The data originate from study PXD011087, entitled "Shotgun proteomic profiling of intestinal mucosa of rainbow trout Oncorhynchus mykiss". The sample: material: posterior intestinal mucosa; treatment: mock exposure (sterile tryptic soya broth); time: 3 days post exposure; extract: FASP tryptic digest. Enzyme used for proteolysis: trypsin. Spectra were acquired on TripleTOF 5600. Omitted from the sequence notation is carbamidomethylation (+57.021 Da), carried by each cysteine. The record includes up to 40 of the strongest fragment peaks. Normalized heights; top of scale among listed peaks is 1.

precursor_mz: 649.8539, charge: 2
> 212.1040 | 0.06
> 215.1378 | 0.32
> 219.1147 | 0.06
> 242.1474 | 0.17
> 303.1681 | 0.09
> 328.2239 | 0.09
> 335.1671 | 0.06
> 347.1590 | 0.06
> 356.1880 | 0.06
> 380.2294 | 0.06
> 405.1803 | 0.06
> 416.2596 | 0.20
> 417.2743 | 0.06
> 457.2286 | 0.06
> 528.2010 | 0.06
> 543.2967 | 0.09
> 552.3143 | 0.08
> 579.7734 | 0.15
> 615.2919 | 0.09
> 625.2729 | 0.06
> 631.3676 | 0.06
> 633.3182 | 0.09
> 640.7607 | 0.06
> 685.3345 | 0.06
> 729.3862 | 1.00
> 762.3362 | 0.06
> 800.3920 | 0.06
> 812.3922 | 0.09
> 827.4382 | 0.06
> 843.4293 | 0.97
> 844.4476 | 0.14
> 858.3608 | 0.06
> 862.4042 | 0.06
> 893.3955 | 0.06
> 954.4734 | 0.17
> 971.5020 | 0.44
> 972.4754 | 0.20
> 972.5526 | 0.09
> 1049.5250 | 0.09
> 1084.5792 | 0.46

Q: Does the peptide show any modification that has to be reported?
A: None.

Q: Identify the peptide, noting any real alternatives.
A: TIIQNPTDLQR, near certain, 99%

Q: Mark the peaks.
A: 212.1040 internal NP; 215.1378 b2; 242.1474 internal IQ; 328.2239 b3; 356.1880 y6-H2O++; 416.2596 y3; 552.3143 b5-H2O; 729.3862 y6; 843.4293 y7; 954.4734 y8-NH3; 971.5020 y8; 1084.5792 y9

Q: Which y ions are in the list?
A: y3, y6, y7, y8 and y9.

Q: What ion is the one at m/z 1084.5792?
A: Ion: y9. m/z: 1084.5792. Corresponds to the last 9 residues (IQNPTDLQR), charge 1+.

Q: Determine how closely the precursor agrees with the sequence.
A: The m/z should be 649.8568 in theory, so the error is -4.4 ppm.

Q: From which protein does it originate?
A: Proliferation-associated 2G4, b (LOC110532687, A0A060Y9F9), residues 200 to 210.